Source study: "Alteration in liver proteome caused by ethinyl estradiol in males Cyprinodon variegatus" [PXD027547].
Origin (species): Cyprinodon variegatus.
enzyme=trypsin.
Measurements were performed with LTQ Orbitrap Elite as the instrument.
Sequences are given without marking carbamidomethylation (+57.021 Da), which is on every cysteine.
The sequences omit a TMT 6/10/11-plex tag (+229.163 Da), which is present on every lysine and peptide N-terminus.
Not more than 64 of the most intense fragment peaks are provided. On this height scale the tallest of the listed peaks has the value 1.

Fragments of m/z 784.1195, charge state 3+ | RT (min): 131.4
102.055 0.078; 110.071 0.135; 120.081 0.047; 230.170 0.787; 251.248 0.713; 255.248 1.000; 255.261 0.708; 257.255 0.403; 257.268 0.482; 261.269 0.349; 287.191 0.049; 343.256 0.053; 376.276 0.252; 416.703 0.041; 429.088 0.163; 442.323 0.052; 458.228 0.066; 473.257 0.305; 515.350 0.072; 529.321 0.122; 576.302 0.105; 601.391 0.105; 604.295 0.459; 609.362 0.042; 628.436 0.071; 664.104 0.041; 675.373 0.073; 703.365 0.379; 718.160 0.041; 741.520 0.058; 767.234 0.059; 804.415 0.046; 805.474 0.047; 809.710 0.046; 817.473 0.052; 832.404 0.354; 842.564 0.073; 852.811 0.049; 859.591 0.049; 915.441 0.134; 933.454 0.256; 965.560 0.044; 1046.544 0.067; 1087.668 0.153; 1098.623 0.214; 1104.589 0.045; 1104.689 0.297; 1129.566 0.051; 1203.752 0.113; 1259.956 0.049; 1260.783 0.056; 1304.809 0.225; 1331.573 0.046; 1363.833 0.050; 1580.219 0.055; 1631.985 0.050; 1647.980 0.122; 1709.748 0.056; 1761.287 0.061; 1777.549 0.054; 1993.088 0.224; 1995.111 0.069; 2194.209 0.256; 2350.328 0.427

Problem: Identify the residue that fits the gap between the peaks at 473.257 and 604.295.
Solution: The separation is 131.038, consistent with methionine (M) at residue mass 131.040.

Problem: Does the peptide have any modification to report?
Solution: No reportable modification.

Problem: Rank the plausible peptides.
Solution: {"GGEMVETLTVGSTTLIRK": "confident, 99%"}

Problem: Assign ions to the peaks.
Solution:
| m/z | ion |
|---|---|
| 376.276 | y(1) |
| 859.591 | y(5) |
| 1104.689 | y(8) |
| 1203.752 | y(9) |
| 1304.809 | y(10) |
| 1647.980 | y(13) |
| 287.191 | b(1) |
| 473.257 | b(3) |
| 604.295 | b(4) |
| 703.365 | b(5) |
| 832.404 | b(6) |
| 933.454 | b(7) |
| 1046.544 | b(8) |
| 515.350 | y(2)-17 |
| 628.436 | y(3)-17 |
| 741.520 | y(4)-17 |
| 842.564 | y(5)-17 |
| 1087.668 | y(8)-17 |
| 915.441 | b(7)-18 |
| 1129.566 | b(9)-18 |
| 576.302 | a(4) |
| 675.373 | a(5) |
| 804.415 | a(6) |
| 2350.328 | precursor |
| 102.055 | immonium E |
| 230.170 | cleaved tag |

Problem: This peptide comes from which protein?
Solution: Fatty acid-binding protein, liver-type (A0A3Q2GN34), residues 105 to 122.